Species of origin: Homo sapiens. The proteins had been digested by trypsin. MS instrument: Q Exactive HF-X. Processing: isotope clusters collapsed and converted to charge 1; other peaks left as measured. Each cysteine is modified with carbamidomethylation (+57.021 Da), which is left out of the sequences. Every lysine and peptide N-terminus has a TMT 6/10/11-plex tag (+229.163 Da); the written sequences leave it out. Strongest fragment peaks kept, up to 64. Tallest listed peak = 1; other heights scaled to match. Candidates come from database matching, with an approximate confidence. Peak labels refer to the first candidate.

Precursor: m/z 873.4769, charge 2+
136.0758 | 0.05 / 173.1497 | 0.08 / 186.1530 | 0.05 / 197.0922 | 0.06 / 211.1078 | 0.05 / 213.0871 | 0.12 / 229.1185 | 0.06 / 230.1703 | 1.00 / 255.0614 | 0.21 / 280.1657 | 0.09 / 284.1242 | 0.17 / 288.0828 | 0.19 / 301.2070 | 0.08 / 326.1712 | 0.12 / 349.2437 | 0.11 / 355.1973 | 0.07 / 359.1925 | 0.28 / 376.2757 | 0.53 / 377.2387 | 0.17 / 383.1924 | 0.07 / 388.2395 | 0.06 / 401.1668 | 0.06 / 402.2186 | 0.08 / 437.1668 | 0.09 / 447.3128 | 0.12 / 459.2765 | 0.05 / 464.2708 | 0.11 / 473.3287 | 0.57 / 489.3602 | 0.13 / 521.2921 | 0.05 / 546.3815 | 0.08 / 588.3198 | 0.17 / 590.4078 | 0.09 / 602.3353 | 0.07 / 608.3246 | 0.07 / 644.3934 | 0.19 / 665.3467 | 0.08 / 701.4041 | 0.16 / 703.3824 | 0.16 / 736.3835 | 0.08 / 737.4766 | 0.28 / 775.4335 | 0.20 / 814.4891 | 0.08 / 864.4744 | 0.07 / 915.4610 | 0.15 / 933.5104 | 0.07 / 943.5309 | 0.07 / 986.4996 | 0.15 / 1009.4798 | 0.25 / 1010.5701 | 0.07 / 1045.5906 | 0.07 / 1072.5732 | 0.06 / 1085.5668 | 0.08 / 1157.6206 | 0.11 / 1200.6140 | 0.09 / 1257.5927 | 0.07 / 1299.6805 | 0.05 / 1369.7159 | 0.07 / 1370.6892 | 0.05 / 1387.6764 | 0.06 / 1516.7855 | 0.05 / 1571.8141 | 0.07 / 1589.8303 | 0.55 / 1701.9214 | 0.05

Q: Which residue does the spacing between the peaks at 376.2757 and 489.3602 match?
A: For a gap of 113.0845, the match is leucine or isoleucine (L/I), with residue mass 113.0841.

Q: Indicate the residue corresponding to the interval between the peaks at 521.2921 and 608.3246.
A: Subtraction gives 87.0325, which matches the residue mass of serine (S) (87.0320).

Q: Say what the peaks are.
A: 376.2757 = y1 +K | 489.3602 = y2 +L | 590.4078 = y3 +T | 737.4766 = y4 +F | 1010.5701 = y7 +GTD | 1369.7159 = y12 | 377.2387 = b1 +F | 464.2708 = b2 +S | 521.2921 = b3 +G | 608.3246 = b4 +S | 665.3467 = b5 +G | 736.3835 = b6 +A | 1009.4798 = b9 +GTD | 1257.5927 = b11 +FT | 1370.6892 = b12 +L | 349.2437 = a1 | 864.4744 = precursor-H2O^2 | 230.1703 = intact tag

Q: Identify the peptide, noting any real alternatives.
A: FSGSGAGTDFTLK - secure

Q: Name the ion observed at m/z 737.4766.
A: The peak at m/z 737.4766 belongs to y4, i.e. the last 4 residues (FTLK), charge 1+.

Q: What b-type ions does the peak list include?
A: b1, b2, b3, b4, b5, b6, b9, b11 and b12.